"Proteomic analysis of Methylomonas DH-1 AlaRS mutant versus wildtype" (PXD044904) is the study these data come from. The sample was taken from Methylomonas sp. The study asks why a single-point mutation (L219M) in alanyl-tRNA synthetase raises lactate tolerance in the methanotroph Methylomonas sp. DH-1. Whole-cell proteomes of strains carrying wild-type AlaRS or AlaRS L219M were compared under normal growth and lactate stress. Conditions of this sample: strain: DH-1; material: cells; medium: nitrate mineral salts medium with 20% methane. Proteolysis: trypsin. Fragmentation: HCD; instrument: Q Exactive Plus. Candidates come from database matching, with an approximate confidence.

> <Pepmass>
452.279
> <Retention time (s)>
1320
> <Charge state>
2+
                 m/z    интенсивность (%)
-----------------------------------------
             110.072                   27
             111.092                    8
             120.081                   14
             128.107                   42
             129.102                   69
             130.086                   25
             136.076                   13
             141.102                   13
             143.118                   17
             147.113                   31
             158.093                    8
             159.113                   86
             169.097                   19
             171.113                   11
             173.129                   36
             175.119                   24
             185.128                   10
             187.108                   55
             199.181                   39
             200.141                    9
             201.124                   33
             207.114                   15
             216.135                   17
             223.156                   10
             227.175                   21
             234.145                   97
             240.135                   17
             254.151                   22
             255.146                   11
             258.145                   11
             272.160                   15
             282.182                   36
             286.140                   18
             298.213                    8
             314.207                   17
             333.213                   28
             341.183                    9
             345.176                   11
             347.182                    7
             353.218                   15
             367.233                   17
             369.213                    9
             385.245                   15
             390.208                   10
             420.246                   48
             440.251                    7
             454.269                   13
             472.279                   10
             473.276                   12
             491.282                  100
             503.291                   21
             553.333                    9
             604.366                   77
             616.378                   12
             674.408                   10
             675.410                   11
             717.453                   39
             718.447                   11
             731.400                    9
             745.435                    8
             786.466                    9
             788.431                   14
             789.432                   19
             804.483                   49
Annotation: 147.11 [y1], 234.15 [y2], 333.21 [y3], 420.25 [y4], 491.28 [y5], 604.37 [y6], 717.45 [y7], 804.48 [y8], 187.11 [b2], 129.10 [y1-H2O], 130.09 [y1-NH3], 216.14 [y2-H2O], 473.28 [y5-H2O], 786.47 [y8-H2O], 169.10 [b2-H2O], 282.18 [b3-H2O], 553.33 [b6-H2O], 159.11 [a2], 173.13 [internal-SL-CO], 185.13 [internal-IA], 199.18 [internal-LI-CO], 201.12 [internal-SL], 227.18 [internal-LI], 240.14 [internal-ASV-H2O], 254.15 [internal-IAS-H2O], 258.15 [internal-ASV], 272.16 [internal-IAS], 298.21 [internal-LIA], 314.21 [internal-SLI], 345.18 [internal-ASVS], 385.25 [internal-SLIA]
Match: VSLIASVSK
Conf.: confident, 99%
Molecular formula: C40H74N10O13
Calculated monoisotopic mass: 902.5437 Da
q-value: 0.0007
Measured neutral mass: 902.543 Da
Residues whose order the peaks leave open: none